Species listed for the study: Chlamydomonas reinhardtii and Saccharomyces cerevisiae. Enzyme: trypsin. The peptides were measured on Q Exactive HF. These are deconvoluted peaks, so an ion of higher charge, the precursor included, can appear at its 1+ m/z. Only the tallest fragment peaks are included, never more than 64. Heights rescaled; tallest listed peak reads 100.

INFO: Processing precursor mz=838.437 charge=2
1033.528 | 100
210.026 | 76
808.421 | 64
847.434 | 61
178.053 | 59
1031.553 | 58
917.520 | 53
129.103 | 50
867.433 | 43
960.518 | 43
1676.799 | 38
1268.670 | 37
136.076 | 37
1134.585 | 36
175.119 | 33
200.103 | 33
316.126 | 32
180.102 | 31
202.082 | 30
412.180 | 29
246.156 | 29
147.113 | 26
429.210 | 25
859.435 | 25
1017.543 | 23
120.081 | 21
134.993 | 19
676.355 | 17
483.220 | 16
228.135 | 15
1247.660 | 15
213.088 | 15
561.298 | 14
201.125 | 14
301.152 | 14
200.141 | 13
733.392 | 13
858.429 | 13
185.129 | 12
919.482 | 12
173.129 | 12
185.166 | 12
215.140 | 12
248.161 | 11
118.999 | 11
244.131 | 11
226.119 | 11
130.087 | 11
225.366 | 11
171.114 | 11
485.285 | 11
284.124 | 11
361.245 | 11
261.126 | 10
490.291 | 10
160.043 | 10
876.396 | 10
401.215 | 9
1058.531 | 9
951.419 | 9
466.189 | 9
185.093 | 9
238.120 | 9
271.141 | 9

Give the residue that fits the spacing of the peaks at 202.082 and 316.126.
The distance between the peaks is 114.044, which fits the residue mass of asparagine (N), 114.043.

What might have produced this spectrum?
SNNLLTPQPTNFTTK - 0.99

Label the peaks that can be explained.
120.08 -> Imm-F, 129.10 -> y1-18, 130.09 -> y1-17, 147.11 -> y1, 202.08 -> b2, 248.16 -> y2, 316.13 -> b3, 401.22 -> a4, 412.18 -> b4-17, 429.21 -> b4, 808.42 -> y7, 1033.53 -> y9, 1134.59 -> y10, 1247.66 -> y11